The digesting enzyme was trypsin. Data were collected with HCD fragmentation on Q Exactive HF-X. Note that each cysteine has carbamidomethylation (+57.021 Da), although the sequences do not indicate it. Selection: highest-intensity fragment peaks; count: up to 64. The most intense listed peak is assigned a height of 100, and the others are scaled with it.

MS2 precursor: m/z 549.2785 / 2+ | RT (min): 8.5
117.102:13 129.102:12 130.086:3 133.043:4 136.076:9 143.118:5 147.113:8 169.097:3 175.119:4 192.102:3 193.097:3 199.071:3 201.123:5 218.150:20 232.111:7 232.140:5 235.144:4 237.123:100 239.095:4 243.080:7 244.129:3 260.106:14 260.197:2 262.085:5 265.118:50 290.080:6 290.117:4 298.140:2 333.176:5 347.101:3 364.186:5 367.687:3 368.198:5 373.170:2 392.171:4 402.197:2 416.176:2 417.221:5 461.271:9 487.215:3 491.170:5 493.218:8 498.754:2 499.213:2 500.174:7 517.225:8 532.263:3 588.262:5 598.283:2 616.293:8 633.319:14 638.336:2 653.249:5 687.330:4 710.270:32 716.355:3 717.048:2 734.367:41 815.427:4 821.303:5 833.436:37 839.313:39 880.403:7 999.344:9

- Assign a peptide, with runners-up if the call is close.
  - TYVTGDKDAK: secure

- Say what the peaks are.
  129.102: y1-18
130.086: y1-17
136.076: imm. Y
147.113: y1
201.123: y2-17
218.150: y2
237.123: a2
244.129: int. DK
265.118: b2
333.176: y3
364.186: b3
367.687: y7(2+)
373.170: int. VTGD
402.197: int. TGDK
416.176: int. GDKD
417.221: y8(2+)
461.271: y4
498.754: y9(2+)
616.293: y6-17
633.319: y6
716.355: y7-18
734.367: y7
815.427: y8-18
833.436: y8
880.403: b8
Likely interfering peptide: VCEGCTCGR (2+), giving y1 175.119, y2 232.140, b2 260.106, y3 392.171, y4 493.218, y5 653.249, y6 710.270, y7 839.313, y8 999.344